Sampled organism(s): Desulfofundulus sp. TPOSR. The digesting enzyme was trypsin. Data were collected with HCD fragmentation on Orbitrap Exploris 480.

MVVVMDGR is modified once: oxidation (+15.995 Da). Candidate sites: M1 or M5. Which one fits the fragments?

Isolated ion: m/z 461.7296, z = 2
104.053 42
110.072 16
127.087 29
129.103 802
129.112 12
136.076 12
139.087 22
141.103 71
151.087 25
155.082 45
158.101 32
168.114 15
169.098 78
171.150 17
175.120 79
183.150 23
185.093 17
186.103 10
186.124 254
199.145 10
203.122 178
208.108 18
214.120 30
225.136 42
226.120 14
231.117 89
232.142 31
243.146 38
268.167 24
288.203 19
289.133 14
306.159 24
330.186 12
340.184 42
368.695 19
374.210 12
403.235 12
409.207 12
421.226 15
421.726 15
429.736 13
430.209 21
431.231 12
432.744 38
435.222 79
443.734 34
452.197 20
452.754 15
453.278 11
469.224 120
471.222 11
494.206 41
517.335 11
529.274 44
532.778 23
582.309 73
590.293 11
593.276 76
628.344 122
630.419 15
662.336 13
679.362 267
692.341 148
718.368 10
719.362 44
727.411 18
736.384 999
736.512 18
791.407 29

It is M5, and not M1, that fits b2 at 231.117, y5 at 593.276 and y6 at 692.341. Site: M5. Peptide: MVVVM[+15.9949]DGR.

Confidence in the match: 99%
Fragment assignments: [(175.120, "y1"), (232.142, "y2"), (494.206, "y4"), (593.276, "y5"), (692.341, "y6"), (791.407, "y7"), (231.117, "b2"), (330.186, "b3"), (430.209, "y4-64"), (529.274, "y5-64"), (628.344, "y6-64"), (727.411, "y7-64"), (203.122, "a2"), (104.053, "imm. M"), (129.112, "imm. R")]